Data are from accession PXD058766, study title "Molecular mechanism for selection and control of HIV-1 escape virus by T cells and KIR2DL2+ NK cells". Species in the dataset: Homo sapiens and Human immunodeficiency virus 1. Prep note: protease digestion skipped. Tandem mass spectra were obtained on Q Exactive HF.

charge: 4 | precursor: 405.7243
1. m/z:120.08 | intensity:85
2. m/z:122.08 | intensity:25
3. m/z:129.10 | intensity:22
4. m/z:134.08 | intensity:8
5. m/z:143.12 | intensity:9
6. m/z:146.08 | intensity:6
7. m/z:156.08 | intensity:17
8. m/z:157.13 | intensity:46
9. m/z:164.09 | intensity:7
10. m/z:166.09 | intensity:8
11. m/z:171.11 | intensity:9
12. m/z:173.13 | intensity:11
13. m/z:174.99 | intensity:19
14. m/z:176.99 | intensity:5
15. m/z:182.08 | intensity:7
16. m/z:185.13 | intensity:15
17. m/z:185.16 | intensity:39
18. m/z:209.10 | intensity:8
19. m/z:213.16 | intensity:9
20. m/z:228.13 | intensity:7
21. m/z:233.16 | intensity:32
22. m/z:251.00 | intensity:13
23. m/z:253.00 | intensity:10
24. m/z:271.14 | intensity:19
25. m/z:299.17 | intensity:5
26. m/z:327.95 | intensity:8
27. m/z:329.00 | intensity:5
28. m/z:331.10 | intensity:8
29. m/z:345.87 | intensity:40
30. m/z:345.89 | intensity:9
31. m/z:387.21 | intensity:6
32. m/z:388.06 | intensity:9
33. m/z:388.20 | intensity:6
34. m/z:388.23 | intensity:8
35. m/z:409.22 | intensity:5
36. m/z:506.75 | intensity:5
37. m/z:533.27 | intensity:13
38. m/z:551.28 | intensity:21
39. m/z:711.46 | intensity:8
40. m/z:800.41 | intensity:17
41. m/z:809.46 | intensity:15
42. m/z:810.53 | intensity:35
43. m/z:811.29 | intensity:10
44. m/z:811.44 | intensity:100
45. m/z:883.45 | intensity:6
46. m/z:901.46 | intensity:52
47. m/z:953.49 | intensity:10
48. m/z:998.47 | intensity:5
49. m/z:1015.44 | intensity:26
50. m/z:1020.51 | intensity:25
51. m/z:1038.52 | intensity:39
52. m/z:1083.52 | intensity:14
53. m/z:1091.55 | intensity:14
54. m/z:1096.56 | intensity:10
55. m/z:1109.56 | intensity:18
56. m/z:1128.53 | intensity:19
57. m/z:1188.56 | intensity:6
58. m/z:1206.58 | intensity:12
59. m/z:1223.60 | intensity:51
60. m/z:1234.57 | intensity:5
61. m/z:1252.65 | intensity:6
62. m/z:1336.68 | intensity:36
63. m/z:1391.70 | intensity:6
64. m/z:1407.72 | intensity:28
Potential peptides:
  IVALNAHTFLRNGGH: 0.99
Modified residues: none
Elemental formula: C72H114N24O19
Matched intensity: 39%
Bonds covered: 8 of 14
Precursor neutral mass: 1618.868 Da
Peaks accounted for: y1 (156.08), y7 (800.41), y8 (901.46), y9 (1038.52), y10 (1109.56), y11 (1223.60), y12 (1336.68), y13 (1407.72), b2 (213.16), y8-18 (883.45), y9-18 (1020.51), y10-18 (1091.55), y11-17 (1206.58), a2 (185.16), internal ALN (299.17), Imm-F (120.08)